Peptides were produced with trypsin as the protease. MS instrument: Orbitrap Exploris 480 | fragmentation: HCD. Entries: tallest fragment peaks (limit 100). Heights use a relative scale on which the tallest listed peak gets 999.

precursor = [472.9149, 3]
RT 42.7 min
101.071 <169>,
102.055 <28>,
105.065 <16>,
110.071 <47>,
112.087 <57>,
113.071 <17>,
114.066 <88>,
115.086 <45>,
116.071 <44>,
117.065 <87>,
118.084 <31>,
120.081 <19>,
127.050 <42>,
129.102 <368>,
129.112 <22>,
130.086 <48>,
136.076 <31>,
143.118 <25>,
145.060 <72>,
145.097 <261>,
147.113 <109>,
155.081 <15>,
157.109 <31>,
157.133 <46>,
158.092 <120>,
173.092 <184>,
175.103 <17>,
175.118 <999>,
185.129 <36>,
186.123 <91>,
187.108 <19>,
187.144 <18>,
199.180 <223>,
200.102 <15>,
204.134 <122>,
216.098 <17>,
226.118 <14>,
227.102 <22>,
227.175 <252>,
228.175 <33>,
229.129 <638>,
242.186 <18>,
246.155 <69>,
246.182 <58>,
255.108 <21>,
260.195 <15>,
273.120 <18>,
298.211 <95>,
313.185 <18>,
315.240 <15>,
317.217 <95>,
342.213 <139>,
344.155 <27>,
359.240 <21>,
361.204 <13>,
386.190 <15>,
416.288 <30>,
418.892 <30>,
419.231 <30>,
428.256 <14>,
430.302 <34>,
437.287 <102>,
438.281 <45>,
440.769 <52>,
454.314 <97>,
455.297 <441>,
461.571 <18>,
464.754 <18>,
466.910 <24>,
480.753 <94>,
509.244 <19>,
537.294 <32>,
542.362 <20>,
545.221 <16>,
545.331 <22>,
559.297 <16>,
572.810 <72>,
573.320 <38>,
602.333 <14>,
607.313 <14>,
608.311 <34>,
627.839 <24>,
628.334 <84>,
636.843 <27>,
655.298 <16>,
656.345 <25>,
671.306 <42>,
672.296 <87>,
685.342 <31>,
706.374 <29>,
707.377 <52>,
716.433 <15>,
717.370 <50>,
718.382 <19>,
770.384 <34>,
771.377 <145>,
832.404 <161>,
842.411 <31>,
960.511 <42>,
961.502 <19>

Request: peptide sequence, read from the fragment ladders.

The neutral mass calculated from the precursor m/z 472.9149 and charge 3+ is 1415.723 Da.

y ions in order from the C-terminus, measured from water plus a proton (19.018):
y1 147.113: +128.095 = K
y2 204.134: +57.021 = G
y3 317.217: +113.083 = L/I
y4 416.288: +99.071 = V
y5 545.331: +129.043 = E
y7 717.370: +172.039 = a gap (could be D + G, in either order)
y8 832.404: +115.034 = possibly D
y9 960.511: +128.107 = K
MH+ - last y ion: 456.22 = a stretch that the mass alone does not identify

We read the b series from the N-terminus, starting from a proton (1.007):
b2 145.060: +144.053 = a gap (could be G + S, in either order)
b3 273.120: +128.060 = Q
b4 344.155: +71.035 = A

Joining the ladders at b 344.155 and y 960.511: 113.07 = L/I

Reading, N- to C-terminus: [gap 144.053]QALK[gap 115.034][gap 172.039]EVLGK (unresolved stretches are given as masses). Read L as L or I.

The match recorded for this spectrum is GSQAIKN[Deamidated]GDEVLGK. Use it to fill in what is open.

Gap 144.053 -> GS (144.053)
Gap 115.034 -> N[Deamidated] (115.027)
Gap 172.039 -> GD (172.048)
Whole peptide: calculated 1415.726 Da, measured 1415.723.

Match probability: 99%
Ions assigned: {"y1": 147.113, "y2": 204.134, "y3": 317.217, "y4": 416.288, "y5": 545.331, "y7": 717.370, "y8": 832.404, "y9": 960.511, "y9²⁺": 480.753, "y10²⁺": 537.294, "y11²⁺": 572.810, "y12²⁺": 636.843, "b2": 145.060, "b3": 273.120, "b4": 344.155, "b12²⁺": 607.313, "y1-H2O": 129.102, "y1-NH3": 130.086, "y2-H2O": 186.123, "y2-NH3": 187.108, "y12-H2O²⁺": 627.839, "y12-NH3²⁺": 628.334, "b2-H2O": 127.050, "b3-H2O": 255.108, "a2": 117.065, "prec-H2O³⁺": 466.910, "imm Q": 101.071, "imm E": 102.055}